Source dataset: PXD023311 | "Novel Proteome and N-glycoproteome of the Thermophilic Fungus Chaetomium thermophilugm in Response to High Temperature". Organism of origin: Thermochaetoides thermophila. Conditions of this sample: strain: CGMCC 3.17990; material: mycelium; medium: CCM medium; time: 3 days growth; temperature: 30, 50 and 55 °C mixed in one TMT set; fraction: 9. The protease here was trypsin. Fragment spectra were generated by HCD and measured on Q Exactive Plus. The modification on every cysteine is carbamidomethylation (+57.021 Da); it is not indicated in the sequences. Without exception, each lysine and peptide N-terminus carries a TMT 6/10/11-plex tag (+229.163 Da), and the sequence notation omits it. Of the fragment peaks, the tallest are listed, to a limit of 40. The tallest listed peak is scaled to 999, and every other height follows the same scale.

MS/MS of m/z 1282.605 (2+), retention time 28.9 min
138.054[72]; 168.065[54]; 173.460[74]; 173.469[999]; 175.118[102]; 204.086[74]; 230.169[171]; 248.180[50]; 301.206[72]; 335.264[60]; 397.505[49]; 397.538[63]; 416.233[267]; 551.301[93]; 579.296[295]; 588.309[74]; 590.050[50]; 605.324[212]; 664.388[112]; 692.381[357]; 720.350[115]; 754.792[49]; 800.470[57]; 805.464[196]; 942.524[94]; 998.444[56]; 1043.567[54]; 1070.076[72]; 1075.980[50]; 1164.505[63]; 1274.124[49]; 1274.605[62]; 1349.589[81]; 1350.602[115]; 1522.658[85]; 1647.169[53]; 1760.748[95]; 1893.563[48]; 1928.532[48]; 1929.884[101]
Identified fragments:
y1: 175.118
y5: 605.324
y6: 720.350
y8: 998.444
y11: 1349.589
b1: 301.206
b2: 416.233
b3: 579.296
b4: 692.381
b5: 805.464
b6: 942.524
b7: 1043.567
a3: 551.301
a4: 664.388
intact tag: 230.169
y11 13C: 1350.602
Potential peptides:
* ADYIIHTGDFGFYDDTSLER (confidence 0.99)
Chemical formula: C113[13C]4H167N26[15N]O38
Monoisotopic mass: 2563.2070 Da
Intensity explained: 49%
Bonds covered: 12 of 19
Organism: Chaetomium thermophilum